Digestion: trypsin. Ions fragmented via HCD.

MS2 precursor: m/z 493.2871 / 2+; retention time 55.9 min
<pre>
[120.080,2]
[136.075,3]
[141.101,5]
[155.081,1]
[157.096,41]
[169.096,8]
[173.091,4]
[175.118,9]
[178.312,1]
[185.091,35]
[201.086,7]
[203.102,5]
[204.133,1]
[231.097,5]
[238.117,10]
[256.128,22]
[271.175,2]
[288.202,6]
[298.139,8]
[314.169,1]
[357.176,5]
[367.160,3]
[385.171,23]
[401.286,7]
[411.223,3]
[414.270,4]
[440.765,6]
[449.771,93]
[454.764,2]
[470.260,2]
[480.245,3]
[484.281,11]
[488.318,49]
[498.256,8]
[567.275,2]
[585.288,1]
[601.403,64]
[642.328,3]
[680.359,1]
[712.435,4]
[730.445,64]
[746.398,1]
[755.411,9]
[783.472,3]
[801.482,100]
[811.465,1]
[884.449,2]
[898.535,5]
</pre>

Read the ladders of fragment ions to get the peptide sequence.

A precursor at m/z 493.2871 with charge 2+ means a neutral mass of 984.560 Da.

y ions read from the C-terminal end; the starting point is water plus a proton (19.018):
y1 175.118: +156.100 = R
y2 288.202: +113.084 = L/I
y3 401.286: +113.084 = L/I
y4 488.318: +87.032 = S
y5 601.403: +113.085 = L/I
y6 730.445: +129.042 = E
y7 801.482: +71.037 = A
y8 898.535: +97.053 = P
Subtract the last y ion from the whole peptide (MH+): 87.03 = S

b series from the N-terminal end, starting value H+ (1.007):
b2 185.091: +184.084 = a gap that could be P + S
b3 256.128: +71.037 = A
b4 385.171: +129.043 = E
b5 498.256: +113.085 = L/I
b6 585.288: +87.032 = S
From the last b ion to the whole peptide (MH+, less water): 382.27 = a stretch of undetermined residues

With a calculated mass of 984.560 Da, SPAELSILR is the matched peptide. These steps cannot tell L from I.

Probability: 99%
Assignments: int. PA-CO (141.10), a2 (157.10), int. PA (169.10), int. AE-CO (173.09), y1 (175.12), b2 (185.09), int. AE (201.09), b3-H2O (238.12), b3 (256.13), y2-NH3 (271.18), y2 (288.20), int. PAE (298.14), int. AEL (314.17), a4 (357.18), b4-H2O (367.16), b4 (385.17), y3 (401.29), int. PAEL (411.22), y8-H2O²⁺ (440.77), y8²⁺ (449.77), a5 (470.26), b5-H2O (480.25), prec-H2O²⁺ (484.28), y4 (488.32), b5 (498.26), b6-H2O (567.28), b6 (585.29), y5 (601.40), b7-H2O (680.36), y6-H2O (712.44), y6 (730.45), y7-H2O (783.47), y7 (801.48), y8 (898.54)